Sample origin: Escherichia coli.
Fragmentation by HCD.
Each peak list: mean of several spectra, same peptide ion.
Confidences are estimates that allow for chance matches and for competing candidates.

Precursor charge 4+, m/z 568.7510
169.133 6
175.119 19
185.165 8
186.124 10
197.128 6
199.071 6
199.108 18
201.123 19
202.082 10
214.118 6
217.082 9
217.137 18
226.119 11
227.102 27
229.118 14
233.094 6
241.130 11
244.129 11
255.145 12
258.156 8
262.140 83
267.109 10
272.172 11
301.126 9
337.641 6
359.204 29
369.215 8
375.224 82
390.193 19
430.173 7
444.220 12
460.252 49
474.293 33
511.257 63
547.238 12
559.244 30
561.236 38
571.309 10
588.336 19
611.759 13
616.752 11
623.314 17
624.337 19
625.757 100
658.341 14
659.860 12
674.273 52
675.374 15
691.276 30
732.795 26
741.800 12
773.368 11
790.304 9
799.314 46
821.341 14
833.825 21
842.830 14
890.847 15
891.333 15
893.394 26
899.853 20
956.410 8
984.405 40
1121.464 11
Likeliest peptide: TREGN[+0.9840]DFYHEMTDSNVIDK (secure)
Elemental formula: C95H142N26O37S | Bonds covered: 15 of 18 | Organism: Escherichia coli
Fragment matches:
mz,ion
186.12,internal NV-CO
199.07,internal TD-H2O
201.12,internal ID-CO
202.08,internal SN
214.12,internal NV
217.08,internal TD
229.12,internal ID
233.09,internal MT
241.13,b2-NH3
244.13,y2-H2O
258.16,b2
262.14,y2
267.11,internal HE
301.13,internal YH
337.64,b6 2+
359.20,a3
375.22,y3
430.17,internal YHE
444.22,b4
474.29,y4
559.24,b5
561.24,b9 2+
571.31,y5-NH3
588.34,y5
616.75,b10-H2O 2+
625.76,b10 2+
658.34,y6-NH3
674.27,b6
691.28,b11 2+
732.80,b12-H2O 2+
741.80,b12 2+
773.37,y7-NH3
790.30,b13-H2O 2+
799.31,b13 2+
821.34,b7
833.83,b14-H2O 2+
842.83,b14 2+
890.85,b15-H2O 2+
891.33,b15-NH3 2+
899.85,b15 2+
956.41,a8
984.41,b8
1121.46,b9